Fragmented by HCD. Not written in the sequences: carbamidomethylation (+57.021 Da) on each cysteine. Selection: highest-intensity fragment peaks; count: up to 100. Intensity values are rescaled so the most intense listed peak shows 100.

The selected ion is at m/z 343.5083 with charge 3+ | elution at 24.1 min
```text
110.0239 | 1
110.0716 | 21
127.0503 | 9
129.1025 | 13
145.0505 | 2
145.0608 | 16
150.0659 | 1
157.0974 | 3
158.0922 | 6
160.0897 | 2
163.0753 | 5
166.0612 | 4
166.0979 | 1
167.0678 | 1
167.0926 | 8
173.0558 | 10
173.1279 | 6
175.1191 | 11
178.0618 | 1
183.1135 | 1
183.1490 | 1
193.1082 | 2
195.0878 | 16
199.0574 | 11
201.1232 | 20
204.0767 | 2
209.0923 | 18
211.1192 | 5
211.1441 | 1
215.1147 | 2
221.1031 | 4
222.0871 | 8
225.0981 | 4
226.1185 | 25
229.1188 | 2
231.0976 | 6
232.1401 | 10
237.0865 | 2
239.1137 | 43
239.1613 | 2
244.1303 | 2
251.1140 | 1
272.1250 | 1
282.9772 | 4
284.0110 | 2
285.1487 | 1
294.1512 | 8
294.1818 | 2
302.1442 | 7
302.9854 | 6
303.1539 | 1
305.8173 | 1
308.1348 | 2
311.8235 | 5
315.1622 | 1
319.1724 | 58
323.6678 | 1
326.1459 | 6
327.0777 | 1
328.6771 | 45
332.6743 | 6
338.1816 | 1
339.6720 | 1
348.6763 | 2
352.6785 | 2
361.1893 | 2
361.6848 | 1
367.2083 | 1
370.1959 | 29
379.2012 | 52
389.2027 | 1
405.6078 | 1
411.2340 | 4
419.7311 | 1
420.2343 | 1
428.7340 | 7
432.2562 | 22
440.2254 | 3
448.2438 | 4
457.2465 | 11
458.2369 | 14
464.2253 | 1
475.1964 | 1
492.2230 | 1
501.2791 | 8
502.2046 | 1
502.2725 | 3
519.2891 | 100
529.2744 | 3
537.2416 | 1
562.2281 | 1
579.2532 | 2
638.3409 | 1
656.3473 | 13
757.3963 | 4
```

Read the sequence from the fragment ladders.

In neutral form, the 3+ precursor at m/z 343.5083 has a mass of 1027.503 Da.

y series, reading in from the C-terminus, initial value water plus a proton (19.018):
y1 175.1191: +156.1013 = R
y2 232.1401: +57.0210 = G
y3 319.1724: +87.0323 = S
y4 432.2562: +113.0838 = L/I
y5 519.2891: +87.0329 = S
y6 656.3473: +137.0582 = H
y7 757.3963: +101.0490 = T
Spacing between the final y ion and MH+: 271.11 = tentatively D + R, order unknown

Series: b; read from: N-terminus; start: a proton (1.007):
b2 173.0558: +172.0485 = tentatively D + G, order unknown
b3 272.1250: +99.0692 = V

Together the steps give <gap 172.0485>VTHSLSGR, with each open stretch written as its mass. L stands for leucine or isoleucine, which have the same mass.

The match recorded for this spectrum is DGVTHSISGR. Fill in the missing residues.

- DG: calculated 172.048, observed 172.0485
The peptide's calculated mass is 1027.505 Da.

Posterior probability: 0.99
Assignments: 519.29 [y5]; 319.17 [y3]; 379.20 [y7^2]; 328.68 [y6^2]; 239.11 [internal TH]; 370.20 [y7-H2O^2]; 432.26 [y4]; 110.07 [Imm-H]; 201.12 [internal VT]; 145.06 [a2]; 656.35 [y6]; 129.10 [internal GV-CO]; 457.25 [y9^2]; 175.12 [y1]; 173.06 [b2]; 232.14 [y2]; 501.28 [y5-H2O]; 302.14 [y3-NH3]; 428.73 [y8^2]; 326.15 [internal THS]; 158.09 [y1-NH3]; 173.13 [internal VT-CO]; 211.12 [internal TH-CO]; 757.40 [y7]; 221.10 [internal TH-H2O]; 448.24 [y9-H2O^2]; 225.10 [internal HS]; 157.10 [internal GV]; 308.13 [internal THS-H2O]; 160.09 [y3^2]; 579.25 [b6-H2O]; 244.13 [a3]; 215.11 [y2-NH3]; 183.11 [internal VT-H2O]; 638.34 [y6-H2O]; 338.18 [internal VTH]; 420.23 [y8-H2O^2 iso1]; 492.22 [b5-H2O]; 419.73 [y8-H2O^2]; 272.13 [b3]